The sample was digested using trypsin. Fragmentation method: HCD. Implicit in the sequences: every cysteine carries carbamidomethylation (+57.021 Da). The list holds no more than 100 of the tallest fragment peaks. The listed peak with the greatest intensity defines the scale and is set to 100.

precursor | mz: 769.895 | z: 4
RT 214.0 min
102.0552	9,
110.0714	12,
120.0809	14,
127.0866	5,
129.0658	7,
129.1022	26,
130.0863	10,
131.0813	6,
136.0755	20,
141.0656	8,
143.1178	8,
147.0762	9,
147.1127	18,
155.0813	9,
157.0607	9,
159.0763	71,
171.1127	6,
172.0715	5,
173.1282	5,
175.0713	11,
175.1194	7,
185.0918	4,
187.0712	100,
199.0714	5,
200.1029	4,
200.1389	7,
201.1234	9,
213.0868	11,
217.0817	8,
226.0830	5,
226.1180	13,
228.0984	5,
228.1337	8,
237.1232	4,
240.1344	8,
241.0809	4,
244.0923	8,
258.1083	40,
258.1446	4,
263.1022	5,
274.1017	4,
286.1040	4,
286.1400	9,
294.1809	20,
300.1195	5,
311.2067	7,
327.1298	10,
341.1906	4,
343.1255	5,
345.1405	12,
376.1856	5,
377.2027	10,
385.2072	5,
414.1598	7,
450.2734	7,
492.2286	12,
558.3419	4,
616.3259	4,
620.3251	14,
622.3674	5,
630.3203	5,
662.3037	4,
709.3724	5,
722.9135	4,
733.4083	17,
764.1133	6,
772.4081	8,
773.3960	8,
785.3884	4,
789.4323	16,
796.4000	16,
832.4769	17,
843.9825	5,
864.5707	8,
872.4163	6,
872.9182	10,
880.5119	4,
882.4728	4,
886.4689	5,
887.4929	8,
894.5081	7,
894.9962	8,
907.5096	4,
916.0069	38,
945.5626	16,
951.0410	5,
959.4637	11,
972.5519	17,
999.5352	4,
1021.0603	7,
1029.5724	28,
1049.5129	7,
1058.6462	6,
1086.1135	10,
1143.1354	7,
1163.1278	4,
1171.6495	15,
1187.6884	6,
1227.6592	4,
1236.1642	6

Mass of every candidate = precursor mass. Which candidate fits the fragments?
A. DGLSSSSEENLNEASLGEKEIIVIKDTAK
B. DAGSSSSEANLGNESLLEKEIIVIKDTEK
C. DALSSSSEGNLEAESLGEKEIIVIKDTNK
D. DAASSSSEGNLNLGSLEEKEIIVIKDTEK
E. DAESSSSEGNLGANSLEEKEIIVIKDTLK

D; DAASSSSEGNLNLGSLEEKEIIVIKDTEK. Counting the matched b and y ions gives 2 for A, 15 for B, 4 for C, 23 for D and 2 for E.

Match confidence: confident
Fragment annotation: immonium E (102.0552), y(1)-H2O (129.1022), y(1)-NH3 (130.0863), internal LG-CO (143.1178), internal SS-CO (147.0762), y(1) (147.1127), internal SS-H2O (157.0607), a(2) (159.0763), internal LG (171.1127), internal GN (172.0715), internal SL-CO (173.1282), internal SS (175.0713), b(2) (187.0712), internal SE-H2O (199.0714), internal NL-CO (200.1389), internal SL (201.1234), internal SE (217.0817), internal NL (228.1337), b(3) (258.1083), y(2)-H2O (258.1446), internal SEG (274.1017), b(4)-H2O (327.1298), b(4) (345.1405), y(3) (377.2027), b(5)-H2O (414.1598), y(4) (492.2286), y(5) (620.3251), y(12)++ (722.9135), y(6) (733.4083), y(7) (832.4769), y(14)++ (843.9825), y(24)+++ (882.4728), y(15)++ (887.4929), y(16)++ (916.0069), y(8) (945.5626), y(17)++ (972.5519), y(18)-NH3++ (1021.0603), y(18)++ (1029.5724), y(9) (1058.6462), y(19)++ (1086.1135), y(20)++ (1143.1354), y(21)-NH3++ (1163.1278), y(21)++ (1171.6495), y(10) (1187.6884), y(22)-NH3++ (1227.6592), y(22)++ (1236.1642)